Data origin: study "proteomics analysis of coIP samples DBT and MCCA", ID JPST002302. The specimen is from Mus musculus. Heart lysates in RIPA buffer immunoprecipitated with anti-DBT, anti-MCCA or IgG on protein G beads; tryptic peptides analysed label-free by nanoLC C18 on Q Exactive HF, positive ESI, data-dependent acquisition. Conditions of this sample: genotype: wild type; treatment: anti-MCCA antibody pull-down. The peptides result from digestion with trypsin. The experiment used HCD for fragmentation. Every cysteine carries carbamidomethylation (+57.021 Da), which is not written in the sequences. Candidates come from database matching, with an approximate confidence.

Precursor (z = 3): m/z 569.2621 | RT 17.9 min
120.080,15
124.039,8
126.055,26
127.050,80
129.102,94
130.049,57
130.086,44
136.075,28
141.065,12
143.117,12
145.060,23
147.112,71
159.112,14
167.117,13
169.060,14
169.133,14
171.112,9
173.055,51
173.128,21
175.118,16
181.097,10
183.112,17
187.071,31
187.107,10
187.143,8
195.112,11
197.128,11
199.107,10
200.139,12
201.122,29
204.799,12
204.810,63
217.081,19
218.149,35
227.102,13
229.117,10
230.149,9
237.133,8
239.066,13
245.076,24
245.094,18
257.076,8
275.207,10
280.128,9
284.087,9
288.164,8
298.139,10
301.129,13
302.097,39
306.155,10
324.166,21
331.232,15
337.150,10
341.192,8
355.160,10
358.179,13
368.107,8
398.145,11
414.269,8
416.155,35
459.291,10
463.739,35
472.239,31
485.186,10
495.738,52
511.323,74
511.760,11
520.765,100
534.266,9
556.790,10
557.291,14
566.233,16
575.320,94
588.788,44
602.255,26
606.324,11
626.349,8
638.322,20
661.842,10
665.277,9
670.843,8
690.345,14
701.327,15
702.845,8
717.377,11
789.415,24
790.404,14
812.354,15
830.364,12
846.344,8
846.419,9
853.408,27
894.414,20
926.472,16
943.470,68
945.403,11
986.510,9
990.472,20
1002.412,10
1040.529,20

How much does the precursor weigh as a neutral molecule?
The neutral mass is 1704.764 Da, from (m/z − 1.00728) × 3.

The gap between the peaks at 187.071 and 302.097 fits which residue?
Observed 115.026, residue mass 115.027, matched to aspartate (D).

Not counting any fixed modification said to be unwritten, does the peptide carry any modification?
Reportable modification: yes; deamidation on Q1 and oxidation on M12.

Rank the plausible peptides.
Q[Deamidated]GDEVSVHYDPM[Oxidation]IAK
Confidence: very high

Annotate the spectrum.
129.10: y(1)-H2O+; 130.09: y(1)-NH3+; 136.08: immonium Y; 147.11: y(1)+; 169.06: b(2)-H2O+; 187.07: b(2)+; 200.14: y(2)-H2O+; 201.12: y(2)-NH3+; 218.15: y(2)+; 284.09: b(3)-H2O+; 288.16: y(5)++; 302.10: b(3)+; 306.16: int(SVH-H2O); 324.17: int(SVH); 331.23: y(3)+; 358.18: int(PM[Oxidation]I); 414.27: y(4)-CH4SO+; 416.16: int(HYD); 463.74: y(8)-CH4SO++; 495.74: y(8)++; 511.32: y(5)-CH4SO+; 556.79: y(10)-CH4SO++; 566.23: b(10)++; 575.32: y(5)+; 588.79: y(10)++; 606.32: y(11)-CH4SO++; 626.35: y(6)-CH4SO+; 638.32: y(11)++; 670.84: y(12)-CH4SO++; 690.35: y(6)+; 702.85: y(12)++; 789.42: y(7)-CH4SO+; 853.41: y(7)+; 926.47: y(8)-CH4SO+; 990.47: y(8)+

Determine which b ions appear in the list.
b2, b3 and b10.

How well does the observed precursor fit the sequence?
The mass error is -1.2 ppm, as the calculated m/z is 569.2628.